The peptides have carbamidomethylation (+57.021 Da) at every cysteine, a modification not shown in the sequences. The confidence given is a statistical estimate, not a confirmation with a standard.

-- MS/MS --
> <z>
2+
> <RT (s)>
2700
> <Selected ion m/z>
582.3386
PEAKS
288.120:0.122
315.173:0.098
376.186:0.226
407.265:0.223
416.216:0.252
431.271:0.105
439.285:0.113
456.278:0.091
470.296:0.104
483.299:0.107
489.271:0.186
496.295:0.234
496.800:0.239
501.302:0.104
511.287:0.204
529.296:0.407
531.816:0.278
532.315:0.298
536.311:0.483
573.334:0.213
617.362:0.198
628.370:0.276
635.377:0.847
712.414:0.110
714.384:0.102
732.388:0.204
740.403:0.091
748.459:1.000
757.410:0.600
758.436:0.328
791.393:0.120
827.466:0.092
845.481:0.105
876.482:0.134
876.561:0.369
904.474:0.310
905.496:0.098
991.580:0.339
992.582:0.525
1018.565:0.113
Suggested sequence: TADKIVEFLK
Certainty: high, 99%
Modified residues: none
Chemical formula: C54H90N12O16
Error: +2.5 ppm
Share of listed intensity explained: 76%
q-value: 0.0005
Order not fixed by the main ion series: L9-K10
Peak identities:
- 407.265: y3
- 536.311: y4
- 635.377: y5
- 748.459: y6
- 876.561: y7
- 991.580: y8
- 496.295: y8++
- 531.816: y9++
- 288.120: b3
- 416.216: b4
- 529.296: b5
- 628.370: b6
- 757.410: b7
- 904.474: b8
- 617.362: y5-H2O
- 511.287: b5-H2O
- 501.302: a5
- 876.482: a8
- 573.334: precursor-H2O++
- 376.186: int(VEF)
- 470.296: int(KIVE)
- 489.271: int(IVEF)
- 496.800: y8++ M+1
- 532.315: y9++ M+1

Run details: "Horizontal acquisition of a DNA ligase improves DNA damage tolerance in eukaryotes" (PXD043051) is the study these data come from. Biological source: Adineta vaga. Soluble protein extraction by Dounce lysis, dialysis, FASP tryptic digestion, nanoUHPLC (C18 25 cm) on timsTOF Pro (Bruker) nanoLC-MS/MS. Proteins were subjected to digestion with trypsin. The peptides were measured on timsTOF Pro.